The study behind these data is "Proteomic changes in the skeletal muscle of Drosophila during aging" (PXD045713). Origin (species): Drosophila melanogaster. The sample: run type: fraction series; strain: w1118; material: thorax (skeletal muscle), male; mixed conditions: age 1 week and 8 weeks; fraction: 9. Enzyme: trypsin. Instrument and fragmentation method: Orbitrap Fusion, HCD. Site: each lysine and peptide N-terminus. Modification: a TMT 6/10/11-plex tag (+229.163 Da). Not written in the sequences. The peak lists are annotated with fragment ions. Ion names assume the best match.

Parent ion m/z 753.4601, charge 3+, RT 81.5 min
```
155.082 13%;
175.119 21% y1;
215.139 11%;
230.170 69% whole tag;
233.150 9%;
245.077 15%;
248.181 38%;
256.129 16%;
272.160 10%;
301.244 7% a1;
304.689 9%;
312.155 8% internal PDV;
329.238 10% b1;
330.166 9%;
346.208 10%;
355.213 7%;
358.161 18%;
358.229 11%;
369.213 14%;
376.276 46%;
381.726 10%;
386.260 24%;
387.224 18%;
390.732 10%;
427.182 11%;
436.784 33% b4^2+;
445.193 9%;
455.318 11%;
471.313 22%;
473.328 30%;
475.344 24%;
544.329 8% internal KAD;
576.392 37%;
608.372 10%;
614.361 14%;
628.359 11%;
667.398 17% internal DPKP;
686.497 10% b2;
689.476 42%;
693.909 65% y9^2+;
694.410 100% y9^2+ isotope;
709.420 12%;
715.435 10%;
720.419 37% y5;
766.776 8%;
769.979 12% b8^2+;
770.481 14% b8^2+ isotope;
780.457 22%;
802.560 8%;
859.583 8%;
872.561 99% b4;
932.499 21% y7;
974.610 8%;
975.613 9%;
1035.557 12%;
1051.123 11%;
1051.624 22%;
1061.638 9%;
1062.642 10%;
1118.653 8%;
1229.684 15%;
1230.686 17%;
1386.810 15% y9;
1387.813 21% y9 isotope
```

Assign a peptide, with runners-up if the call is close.
VKADPKPDVIWFR [99%]

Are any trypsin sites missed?
1, after K2.